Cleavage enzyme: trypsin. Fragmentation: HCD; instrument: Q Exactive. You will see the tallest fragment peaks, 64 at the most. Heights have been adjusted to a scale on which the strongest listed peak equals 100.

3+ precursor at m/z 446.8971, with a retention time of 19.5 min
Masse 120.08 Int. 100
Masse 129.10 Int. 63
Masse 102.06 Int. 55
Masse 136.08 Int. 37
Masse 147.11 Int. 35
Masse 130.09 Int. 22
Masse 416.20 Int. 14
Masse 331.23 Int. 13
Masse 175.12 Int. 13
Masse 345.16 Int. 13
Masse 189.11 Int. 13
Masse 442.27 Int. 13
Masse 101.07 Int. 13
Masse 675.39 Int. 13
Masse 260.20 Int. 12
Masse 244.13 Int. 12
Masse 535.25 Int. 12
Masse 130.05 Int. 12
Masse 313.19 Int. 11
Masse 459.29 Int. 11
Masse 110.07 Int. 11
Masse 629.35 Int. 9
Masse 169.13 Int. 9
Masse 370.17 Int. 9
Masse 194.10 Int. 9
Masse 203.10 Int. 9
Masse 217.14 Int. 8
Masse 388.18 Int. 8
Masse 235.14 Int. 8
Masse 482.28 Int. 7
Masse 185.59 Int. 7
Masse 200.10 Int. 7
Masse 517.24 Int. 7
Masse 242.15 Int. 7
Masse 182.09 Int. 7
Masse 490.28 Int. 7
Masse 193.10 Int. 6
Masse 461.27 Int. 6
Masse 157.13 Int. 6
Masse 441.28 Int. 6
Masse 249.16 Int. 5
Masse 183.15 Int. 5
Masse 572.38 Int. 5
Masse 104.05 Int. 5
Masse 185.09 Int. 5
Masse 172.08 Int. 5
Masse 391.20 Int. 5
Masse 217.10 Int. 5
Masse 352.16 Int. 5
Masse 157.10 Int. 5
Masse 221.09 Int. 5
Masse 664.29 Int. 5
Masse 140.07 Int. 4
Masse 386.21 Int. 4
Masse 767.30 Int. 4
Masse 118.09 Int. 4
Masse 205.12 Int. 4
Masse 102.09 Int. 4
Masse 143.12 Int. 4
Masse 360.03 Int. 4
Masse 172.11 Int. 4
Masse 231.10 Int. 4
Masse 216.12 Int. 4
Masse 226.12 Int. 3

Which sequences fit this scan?
KDGSFECIQAIK (99%)

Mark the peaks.
| m/z | ion |
|---|---|
| 120.08 | immonium F |
| 129.10 | y1-H2O |
| 102.06 | immonium E |
| 147.11 | y1 |
| 130.09 | y1-NH3 |
| 416.20 | internal CIQA |
| 331.23 | y3 |
| 345.16 | internal CIQ |
| 442.27 | y4-NH3 |
| 101.07 | immonium Q |
| 675.39 | y6 |
| 260.20 | y2 |
| 244.13 | b2 |
| 535.25 | b5 |
| 313.19 | internal IQA |
| 459.29 | y4 |
| 370.17 | b4-H2O |
| 388.18 | b4 |
| 185.59 | b4-H2O(2+) |
| 517.24 | b5-H2O |
| 441.28 | y4-H2O |
| 572.38 | y5 |
| 664.29 | b6 |
| 767.30 | b7 |
| 226.12 | b2-H2O |